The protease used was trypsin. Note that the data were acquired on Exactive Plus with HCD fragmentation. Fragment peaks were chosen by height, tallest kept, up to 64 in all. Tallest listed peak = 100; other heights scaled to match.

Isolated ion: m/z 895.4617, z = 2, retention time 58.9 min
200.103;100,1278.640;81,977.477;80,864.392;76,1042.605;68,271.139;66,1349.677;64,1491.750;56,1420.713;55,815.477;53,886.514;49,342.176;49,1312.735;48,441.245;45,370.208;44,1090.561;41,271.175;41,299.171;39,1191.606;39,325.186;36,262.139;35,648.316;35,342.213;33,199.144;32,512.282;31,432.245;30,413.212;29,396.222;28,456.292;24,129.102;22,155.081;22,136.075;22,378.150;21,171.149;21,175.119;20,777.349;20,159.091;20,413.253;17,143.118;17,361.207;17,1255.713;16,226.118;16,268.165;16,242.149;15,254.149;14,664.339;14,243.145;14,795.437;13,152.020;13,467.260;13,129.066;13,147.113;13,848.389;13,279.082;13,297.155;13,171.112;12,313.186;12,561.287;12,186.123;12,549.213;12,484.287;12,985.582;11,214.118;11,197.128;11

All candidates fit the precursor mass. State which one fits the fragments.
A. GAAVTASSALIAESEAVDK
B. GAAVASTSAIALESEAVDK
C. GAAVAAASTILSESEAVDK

GAAVAAASTILSESEAVDK, listed as C. The counts of b and y ions that match are 12 for A, 13 for B and 20 for C.

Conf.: confident
Explained peaks: 147.113 -> y1, 262.139 -> y2, 361.207 -> y3, 432.245 -> y4, 561.287 -> y5, 648.316 -> y6, 864.392 -> y8, 977.477 -> y9, 1090.561 -> y10, 1191.606 -> y11, 1278.640 -> y12, 1349.677 -> y13, 1420.713 -> y14, 1491.750 -> y15, 129.066 -> b2, 200.103 -> b3, 299.171 -> b4, 370.208 -> b5, 441.245 -> b6, 512.282 -> b7, 129.102 -> y1-H2O, 795.437 -> b10-H2O, 271.175 -> a4, 342.213 -> a5, 413.253 -> a6, 484.287 -> a7, 143.118 -> internal AV-CO, 171.112 -> internal AV, 214.118 -> internal AAA, 242.149 -> internal AAV, 313.186 -> internal AAVA